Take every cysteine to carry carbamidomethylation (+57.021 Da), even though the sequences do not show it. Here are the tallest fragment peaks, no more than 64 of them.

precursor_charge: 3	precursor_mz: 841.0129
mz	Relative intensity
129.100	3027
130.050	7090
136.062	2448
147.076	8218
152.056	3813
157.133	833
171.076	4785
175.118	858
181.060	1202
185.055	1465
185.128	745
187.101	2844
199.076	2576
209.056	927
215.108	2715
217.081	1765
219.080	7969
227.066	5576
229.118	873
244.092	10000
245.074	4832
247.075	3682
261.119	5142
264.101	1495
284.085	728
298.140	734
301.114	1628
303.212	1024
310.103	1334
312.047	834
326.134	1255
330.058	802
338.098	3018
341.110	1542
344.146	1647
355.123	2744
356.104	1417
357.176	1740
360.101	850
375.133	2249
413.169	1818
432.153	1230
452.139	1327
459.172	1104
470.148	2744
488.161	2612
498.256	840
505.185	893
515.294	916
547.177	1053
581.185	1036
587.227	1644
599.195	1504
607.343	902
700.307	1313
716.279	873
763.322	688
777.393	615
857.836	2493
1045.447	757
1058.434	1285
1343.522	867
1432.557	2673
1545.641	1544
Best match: DMQGDGEEQNKEALQDVEDENQ (90%)
Elemental formula: C98H153N29O47S; Calculated mass: 2520.0194 Da; Explained intensity: 57%; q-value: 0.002; Protein's organism: Homo sapiens; Cleavage: one end was not made by the enzyme; Order not shown by the fragments: D1-M2, G6-A13, Q15-E18, D19-E20
Assignments: y_2-NH3 (244.092); y_1 (147.076); a_2 (219.080); y_1-NH3 (130.050); internal ED-H2O (227.066); y_2 (261.119); internal ED (245.074); b_2 (247.075); b_13 (1432.557); y_4-NH3 (488.161); b_3 (375.133); internal ED-CO (217.081); internal LQD (357.176); internal DVE (344.146); internal QGD (301.114); b_14 (1545.641); y_12-H2O^2 (700.307); internal DVE-H2O (326.134); b_4 (432.153); internal DVED (459.172); b_5 (547.177); y_4 (505.185); y_6-NH3 (716.279); internal VE (229.118); b_12-H2O (1343.522); internal AL-CO (157.133); y_18^2 (1045.447); internal AL (185.128)

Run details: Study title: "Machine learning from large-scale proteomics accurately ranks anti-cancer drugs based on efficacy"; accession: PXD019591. The sample comes from Homo sapiens. Protease: trypsin. Instrument: Q Exactive Plus.